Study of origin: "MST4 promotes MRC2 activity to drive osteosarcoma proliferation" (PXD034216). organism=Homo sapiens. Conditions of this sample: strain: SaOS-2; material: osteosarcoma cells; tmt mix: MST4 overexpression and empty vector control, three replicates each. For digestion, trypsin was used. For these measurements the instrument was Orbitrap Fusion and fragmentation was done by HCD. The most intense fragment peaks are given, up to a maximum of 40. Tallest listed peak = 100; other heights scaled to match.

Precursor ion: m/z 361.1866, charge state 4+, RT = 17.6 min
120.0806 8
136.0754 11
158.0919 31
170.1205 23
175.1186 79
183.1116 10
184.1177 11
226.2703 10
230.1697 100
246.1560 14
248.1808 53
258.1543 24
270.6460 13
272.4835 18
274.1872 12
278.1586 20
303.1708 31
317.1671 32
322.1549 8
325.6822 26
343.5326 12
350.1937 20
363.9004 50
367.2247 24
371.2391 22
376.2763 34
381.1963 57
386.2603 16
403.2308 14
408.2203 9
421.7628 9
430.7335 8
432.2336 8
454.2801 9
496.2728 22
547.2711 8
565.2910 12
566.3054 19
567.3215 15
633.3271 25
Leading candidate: (tmt)-HEHQVM(ox)LM(ox)R, very strong, 99%
Formula: C57[13C]4H101N18[15N]O17S2
Theoretical neutral mass: 1440.7169 Da
Error: +0.3 ppm
Bond coverage: 7 of 8
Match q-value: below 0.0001
Protein match: Non-POU domain-containing octamer-binding protein (NONO, Q15233)
Position in protein: 305-313
Organism: Homo sapiens
Neutral mass: 1440.717 Da
Order not fixed by the main ion series: M6-L7
Fragment annotation: 158.0919 y1-NH3, 175.1186 y1, 184.1177 b1++, 230.1697 whole tag, 258.1543 y2-CH4SO, 317.1671 b3++, 322.1549 y2, 367.2247 b1, 371.2391 y3-CH4SO, 381.1963 b4++, 430.7335 b5++, 496.2728 b2, 633.3271 b3